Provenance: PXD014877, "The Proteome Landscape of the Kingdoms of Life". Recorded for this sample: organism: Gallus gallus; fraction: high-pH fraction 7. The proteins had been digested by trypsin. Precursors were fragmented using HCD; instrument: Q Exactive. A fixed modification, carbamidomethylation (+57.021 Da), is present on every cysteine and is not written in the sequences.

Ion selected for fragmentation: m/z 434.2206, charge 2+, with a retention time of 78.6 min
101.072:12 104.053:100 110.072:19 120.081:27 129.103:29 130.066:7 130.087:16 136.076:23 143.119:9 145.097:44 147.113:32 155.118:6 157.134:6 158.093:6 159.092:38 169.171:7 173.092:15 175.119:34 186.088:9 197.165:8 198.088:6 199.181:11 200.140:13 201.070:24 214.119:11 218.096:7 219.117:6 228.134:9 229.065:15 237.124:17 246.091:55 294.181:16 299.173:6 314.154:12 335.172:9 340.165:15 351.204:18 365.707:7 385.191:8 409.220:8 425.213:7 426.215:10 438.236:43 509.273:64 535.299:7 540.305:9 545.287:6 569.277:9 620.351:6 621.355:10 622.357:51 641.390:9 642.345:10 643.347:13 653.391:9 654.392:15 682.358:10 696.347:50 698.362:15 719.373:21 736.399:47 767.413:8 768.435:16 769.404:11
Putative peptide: MNIASGFK (90%)
Molecular formula: C38H62N10O11S; Calculated mass: 866.4320 Da; Error: -6.2 ppm; Cleavages seen: 7 of 7; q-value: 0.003; From protein: Solute carrier family 25 member 24 (SLC25A24, A0A8V0Y723); Location: 232-239; Species: Gallus gallus
Annotated peaks: immonium M at 104.053, immonium F at 120.081, y1-H2O+ at 129.103, y1-NH3+ at 130.087, y1+ at 147.113, internal-NI-CO at 200.140, a2+ at 218.096, internal-NI at 228.134, b2-NH3+ at 229.065, b2+ at 246.091, y2+ at 294.181, internal-NIA at 299.173, y3+ at 351.204, y4+ at 438.236, y5+ at 509.273, y6+ at 622.357, y7-NH3+ at 719.373, y7+ at 736.399